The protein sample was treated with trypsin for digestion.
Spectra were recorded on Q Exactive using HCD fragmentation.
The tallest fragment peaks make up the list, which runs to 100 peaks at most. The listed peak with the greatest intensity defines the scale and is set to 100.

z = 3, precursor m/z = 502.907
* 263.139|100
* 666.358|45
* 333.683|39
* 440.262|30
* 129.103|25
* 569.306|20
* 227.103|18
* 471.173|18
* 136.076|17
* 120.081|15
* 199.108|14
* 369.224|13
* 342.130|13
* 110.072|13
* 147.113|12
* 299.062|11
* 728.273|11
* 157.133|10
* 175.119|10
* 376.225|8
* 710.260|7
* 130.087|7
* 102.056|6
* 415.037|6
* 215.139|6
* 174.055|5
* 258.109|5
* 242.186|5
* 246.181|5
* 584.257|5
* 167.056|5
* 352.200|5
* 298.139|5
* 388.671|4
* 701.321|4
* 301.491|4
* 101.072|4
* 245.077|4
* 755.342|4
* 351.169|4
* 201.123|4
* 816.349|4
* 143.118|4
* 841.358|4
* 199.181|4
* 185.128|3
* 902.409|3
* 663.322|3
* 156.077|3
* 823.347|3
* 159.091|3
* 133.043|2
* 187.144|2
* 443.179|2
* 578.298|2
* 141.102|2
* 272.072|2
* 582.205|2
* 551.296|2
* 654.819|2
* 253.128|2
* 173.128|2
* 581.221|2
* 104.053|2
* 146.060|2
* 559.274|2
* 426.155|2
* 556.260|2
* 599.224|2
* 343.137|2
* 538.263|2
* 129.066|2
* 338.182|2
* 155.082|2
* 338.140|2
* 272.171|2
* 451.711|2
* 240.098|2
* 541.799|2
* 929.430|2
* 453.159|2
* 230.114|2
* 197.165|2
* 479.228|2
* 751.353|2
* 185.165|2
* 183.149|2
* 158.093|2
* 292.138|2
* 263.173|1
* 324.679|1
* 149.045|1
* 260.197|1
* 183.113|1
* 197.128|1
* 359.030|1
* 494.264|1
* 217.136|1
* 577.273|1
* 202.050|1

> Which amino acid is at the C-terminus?
Arginine, written R.

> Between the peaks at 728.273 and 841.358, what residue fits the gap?
Here the gap is 113.085, a match for leucine or isoleucine (L/I) with its residue mass of 113.084.

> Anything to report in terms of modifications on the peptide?
No reportable modification.

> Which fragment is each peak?
175.12 (y1), 272.17 (y2), 369.22 (y3), 440.26 (y4), 569.31 (y5), 666.36 (y6), 333.68 (y6²⁺), 258.11 (b2), 728.27 (b6), 841.36 (b7), 158.09 (y1-NH3), 352.20 (y3-NH3), 551.30 (y5-H2O), 324.68 (y6-H2O²⁺), 240.10 (b2-H2O), 581.22 (b5-H2O), 582.21 (b5-NH3), 710.26 (b6-H2O), 823.35 (b7-H2O), 101.07 (a1), 230.11 (a2), 298.14 (int. PEA), 342.13 (int. PED), 471.17 (int. EPED), 584.26 (int. PEDEL), 102.06 (imm E)

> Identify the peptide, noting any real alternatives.
QEPEDELPEAPPR
Conf.: 99%
Next best: none

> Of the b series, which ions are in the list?
b2, b6 and b7.

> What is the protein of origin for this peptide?
Lysine-specific demethylase 2B (KDM2B, A0A8V1A6W0, Gallus gallus), residues 765 to 777.

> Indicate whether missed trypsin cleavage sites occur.
Zero missed sites.